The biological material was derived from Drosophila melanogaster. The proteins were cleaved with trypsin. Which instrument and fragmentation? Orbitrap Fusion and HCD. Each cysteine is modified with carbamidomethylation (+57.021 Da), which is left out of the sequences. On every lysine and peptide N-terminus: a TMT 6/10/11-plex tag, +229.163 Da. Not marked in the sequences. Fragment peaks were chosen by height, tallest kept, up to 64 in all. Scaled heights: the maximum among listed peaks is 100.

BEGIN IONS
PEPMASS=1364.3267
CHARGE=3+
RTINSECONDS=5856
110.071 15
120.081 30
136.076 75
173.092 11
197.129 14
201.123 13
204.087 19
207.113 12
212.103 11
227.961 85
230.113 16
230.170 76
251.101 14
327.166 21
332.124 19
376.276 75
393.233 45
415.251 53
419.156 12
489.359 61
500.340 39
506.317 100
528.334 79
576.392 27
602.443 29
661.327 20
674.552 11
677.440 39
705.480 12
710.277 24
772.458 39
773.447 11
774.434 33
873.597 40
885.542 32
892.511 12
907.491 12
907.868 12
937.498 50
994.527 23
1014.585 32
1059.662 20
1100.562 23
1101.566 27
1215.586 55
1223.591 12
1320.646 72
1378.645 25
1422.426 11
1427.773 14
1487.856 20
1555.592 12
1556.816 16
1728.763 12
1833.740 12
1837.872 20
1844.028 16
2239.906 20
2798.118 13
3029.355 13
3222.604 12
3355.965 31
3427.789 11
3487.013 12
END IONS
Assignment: YIPGNYYDYSFDSILTIGASSDVPNDSDDTSLK, 90%
Mods: only the fixed ones
Share of listed intensity explained: 51%
Backbone bonds with an ion: 15 of 32
Precursor neutral mass: 4089.958 Da
Residues the ladder does not order: P3-N5, S10-V23, N25-D26
Interpreted peaks:
* 376.276 = y1
* 489.359 = y2
* 576.392 = y3
* 677.440 = y4
* 907.491 = y6
* 994.527 = y7
* 1223.591 = y9
* 1320.646 = y10
* 393.233 = b1
* 506.317 = b2
* 774.434 = b5
* 937.498 = b6
* 1100.562 = b7
* 1215.586 = b8
* 1378.645 = b9
* 197.129 = internal VP
* 201.123 = internal SI
* 212.103 = internal PN
* 251.101 = internal YS
* 710.277 = internal PGNYYD
* 120.081 = imm. F
* 136.076 = imm. Y
* 230.170 = tag ion
* 1101.566 = b7 isotope